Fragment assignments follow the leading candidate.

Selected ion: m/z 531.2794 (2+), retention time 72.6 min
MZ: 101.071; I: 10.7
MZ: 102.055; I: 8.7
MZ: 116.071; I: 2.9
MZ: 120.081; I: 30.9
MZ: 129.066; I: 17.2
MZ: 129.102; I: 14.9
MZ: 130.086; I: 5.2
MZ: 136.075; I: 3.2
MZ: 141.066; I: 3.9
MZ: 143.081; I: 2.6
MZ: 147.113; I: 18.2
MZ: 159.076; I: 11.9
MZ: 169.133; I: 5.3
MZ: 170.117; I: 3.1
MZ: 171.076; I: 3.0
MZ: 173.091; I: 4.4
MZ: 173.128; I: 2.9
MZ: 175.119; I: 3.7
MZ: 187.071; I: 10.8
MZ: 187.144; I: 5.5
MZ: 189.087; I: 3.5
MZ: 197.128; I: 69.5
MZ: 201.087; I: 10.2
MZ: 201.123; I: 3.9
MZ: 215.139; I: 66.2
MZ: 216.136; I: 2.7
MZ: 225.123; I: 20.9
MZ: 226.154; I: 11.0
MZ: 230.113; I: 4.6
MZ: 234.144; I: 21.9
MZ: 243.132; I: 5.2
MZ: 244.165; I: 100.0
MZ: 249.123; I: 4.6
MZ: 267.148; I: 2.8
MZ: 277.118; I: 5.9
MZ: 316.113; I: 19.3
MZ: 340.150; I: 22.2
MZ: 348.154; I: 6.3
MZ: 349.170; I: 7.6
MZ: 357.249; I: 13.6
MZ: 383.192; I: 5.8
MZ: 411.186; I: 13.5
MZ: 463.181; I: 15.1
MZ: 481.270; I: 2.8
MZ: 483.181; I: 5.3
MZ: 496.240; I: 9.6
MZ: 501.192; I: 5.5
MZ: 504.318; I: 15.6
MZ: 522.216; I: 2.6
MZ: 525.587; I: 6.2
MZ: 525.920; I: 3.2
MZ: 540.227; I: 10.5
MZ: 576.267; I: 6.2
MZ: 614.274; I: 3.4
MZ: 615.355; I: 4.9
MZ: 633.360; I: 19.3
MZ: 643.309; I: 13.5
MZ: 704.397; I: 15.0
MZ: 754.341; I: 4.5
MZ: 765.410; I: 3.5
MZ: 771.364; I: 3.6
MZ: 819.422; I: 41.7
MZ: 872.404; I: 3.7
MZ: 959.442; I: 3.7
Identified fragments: 102.055 (a1), 120.081 (immonium F), 129.102 (y1-H2O), 130.086 (y1-NH3), 147.113 (y1), 159.076 (DA-CO internal), 173.091 (AE-CO internal), 187.071 (DA internal), 201.087 (AE internal), 215.139 (a2), 225.123 (b2-H2O), 226.154 (y2-H2O), 243.132 (b2), 244.165 (y2), 249.123 (EF-CO internal), 277.118 (EF internal), 316.113 (DAE internal), 340.150 (b3-H2O), 348.154 (AEF internal), 357.249 (y3), 411.186 (b4-H2O), 463.181 (DAEF internal), 504.318 (y4), 540.227 (b5-H2O), 615.355 (y5-H2O), 633.360 (y5), 704.397 (y6), 819.422 (y7)
Possible identities:
#1 EIDAEFLPK (confidence 99%)
Mods: none; Calculated monoisotopic mass: 1060.5441 Da; Bond coverage: 7 of 8; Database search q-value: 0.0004; Observed mass: 1060.544 Da

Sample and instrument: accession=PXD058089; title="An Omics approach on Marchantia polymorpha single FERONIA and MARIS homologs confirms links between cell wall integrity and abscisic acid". Source organism: Marchantia polymorpha. Protease used: trypsin. MS2 spectra: HCD, acquired on Q Exactive Plus.